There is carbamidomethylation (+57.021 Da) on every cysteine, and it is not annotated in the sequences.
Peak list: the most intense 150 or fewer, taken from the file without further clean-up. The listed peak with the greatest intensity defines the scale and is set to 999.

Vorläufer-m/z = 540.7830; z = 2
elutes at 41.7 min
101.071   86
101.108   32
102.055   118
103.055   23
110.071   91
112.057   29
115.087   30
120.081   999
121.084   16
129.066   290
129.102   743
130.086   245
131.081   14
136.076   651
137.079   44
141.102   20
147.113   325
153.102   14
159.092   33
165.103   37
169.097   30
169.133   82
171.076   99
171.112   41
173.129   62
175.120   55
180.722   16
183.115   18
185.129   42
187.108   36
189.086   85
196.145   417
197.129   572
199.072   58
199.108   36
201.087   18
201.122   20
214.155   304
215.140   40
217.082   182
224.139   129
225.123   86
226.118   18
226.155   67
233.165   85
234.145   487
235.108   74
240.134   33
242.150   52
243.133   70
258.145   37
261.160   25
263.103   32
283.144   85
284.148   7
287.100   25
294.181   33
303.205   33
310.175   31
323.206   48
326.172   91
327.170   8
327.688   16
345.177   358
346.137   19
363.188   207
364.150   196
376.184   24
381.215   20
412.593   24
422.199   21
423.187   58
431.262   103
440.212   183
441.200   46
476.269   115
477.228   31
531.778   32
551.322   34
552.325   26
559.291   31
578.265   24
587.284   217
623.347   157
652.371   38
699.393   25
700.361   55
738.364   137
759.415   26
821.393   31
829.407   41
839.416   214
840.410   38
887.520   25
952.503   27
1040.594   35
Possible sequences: {"QITDFIESK": "confident, 99%"}
Precursor error: +1.4 ppm | Bond coverage: 8 of 8 | From protein: Diaminopimelate aminotransferase (TPE_0035, S5ZX09) | Neutral mass: 1079.551 Da | Order not shown by the fragments: none
Annotated peaks:
120.081,F immonium
129.102,y1-H2O
197.129,internal IT-H2O
234.145,y2
345.177,y3-H2O
147.113,y1
214.155,a2
130.086,y1-NH3
587.284,b5-H2O
839.416,y7
363.188,y3
364.150,internal TDF
440.212,b4-H2O
217.082,internal TD
623.347,y5
738.364,y6
224.139,b2-H2O
102.055,E immonium
476.269,y4
326.172,b3-NH3
101.071,a1
225.123,b2-NH3
189.086,internal TD-CO
233.165,internal FI-CO
235.108,internal DF-CO
243.133,internal IE
199.072,internal TD-H2O
700.361,b6-H2O
242.150,b2
441.200,b4-NH3
829.407,b7-H2O
215.140,internal IT
263.103,internal DF
531.778,parent-H2O++
101.108,K immonium
952.503,y8
261.160,internal FI
376.184,internal DFI
346.137,internal TDF-H2O
121.084,F immonium 13C

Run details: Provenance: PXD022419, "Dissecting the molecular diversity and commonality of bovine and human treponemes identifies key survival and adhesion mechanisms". Digest: trypsin. The experiment used Q Exactive as its mass spectrometer.